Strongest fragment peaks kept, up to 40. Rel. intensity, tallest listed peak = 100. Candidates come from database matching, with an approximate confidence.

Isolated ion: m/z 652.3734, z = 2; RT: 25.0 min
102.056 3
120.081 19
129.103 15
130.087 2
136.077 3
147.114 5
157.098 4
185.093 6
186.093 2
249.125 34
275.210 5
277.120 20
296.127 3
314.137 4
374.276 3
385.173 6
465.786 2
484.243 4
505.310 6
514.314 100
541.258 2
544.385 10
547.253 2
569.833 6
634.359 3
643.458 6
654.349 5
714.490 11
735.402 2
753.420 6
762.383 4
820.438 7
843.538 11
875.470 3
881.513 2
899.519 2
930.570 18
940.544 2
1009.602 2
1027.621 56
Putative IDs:
- FEPSEAVGIVKK, probability 0.99
Modifications: none
Theoretical neutral mass: 1302.7184 Da
Mass error: +10.6 ppm
Share of listed intensity explained: 89%
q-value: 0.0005
Taxon: Acididesulfobacillus acetoxydans
Precursor neutral mass: 1302.732 Da
Residues the ladder does not order: F1-E2, G8-I9
Explained peaks:
102.056  immonium E
120.081  immonium F
129.103  y1-H2O
130.087  y1-NH3
147.114  y1
157.098  VG internal
185.093  PS internal
249.125  a2
275.210  y2
277.120  b2
296.127  EPS-H2O internal
314.137  EPS internal
374.276  y3
385.173  PSEA internal
465.786  y9++
484.243  PSEAV internal
505.310  y10-H2O++
514.314  y10++
544.385  y5
569.833  y11-H2O++
643.458  y6
714.490  y7
843.538  y8
930.570  y9
1009.602  y10-H2O
1027.621  y10

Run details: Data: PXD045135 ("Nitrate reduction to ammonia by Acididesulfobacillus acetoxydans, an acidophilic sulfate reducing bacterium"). Derived from Acididesulfobacillus acetoxydans. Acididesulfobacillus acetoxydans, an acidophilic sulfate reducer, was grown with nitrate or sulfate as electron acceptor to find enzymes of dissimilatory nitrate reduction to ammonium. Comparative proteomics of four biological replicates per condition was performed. The sample: strain: DSM 29876; material: cells; medium: anoxic basal medium with glycerol and yeast extract; time: mid-exponential phase; treatment: sulfate as electron acceptor (20 mM sulfate). The peptides come from proteins digested with trypsin. These are HCD spectra acquired on Orbitrap Exploris 480.